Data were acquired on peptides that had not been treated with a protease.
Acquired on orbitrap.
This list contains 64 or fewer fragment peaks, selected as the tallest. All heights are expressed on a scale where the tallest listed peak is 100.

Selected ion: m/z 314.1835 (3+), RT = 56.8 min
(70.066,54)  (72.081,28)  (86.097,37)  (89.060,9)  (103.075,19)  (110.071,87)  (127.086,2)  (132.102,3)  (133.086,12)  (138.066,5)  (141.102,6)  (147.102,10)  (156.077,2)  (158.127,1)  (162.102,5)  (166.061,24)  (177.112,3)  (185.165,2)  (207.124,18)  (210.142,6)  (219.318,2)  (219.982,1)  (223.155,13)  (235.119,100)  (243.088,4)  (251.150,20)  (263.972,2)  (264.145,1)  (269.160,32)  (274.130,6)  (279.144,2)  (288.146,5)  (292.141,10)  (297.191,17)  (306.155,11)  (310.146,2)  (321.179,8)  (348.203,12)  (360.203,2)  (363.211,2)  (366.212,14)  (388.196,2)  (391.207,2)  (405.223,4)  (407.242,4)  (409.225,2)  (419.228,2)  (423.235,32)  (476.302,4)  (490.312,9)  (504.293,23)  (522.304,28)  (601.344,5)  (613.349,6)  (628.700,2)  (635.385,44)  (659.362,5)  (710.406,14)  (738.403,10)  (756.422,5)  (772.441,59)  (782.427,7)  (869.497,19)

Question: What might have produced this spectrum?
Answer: APHLVGPHL
Match probability: 99%
Runners-up: nothing close

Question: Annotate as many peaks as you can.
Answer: y(1) at 132.102, y(2) at 269.160, y(3) at 366.212, y(4) at 423.235, y(5) at 522.304, y(6) at 635.385, y(7) at 772.441, y(8) at 869.497, b(3) at 306.155, b(8)++ at 405.223, y(2)-H2O at 251.150, y(3)-H2O at 348.203, b(3)-H2O at 288.146, a(2) at 141.102, internal PH-CO at 207.124, internal PH at 235.119, internal GPH at 292.141, internal VGPH at 391.207, internal HLVG at 407.242, internal PHLVG at 504.293, internal PHLVGP at 601.344, P immonium at 70.066, V immonium at 72.081, L/I immonium at 86.097, H immonium at 110.071

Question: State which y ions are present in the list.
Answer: y1, y2, y3, y4, y5, y6, y7 and y8.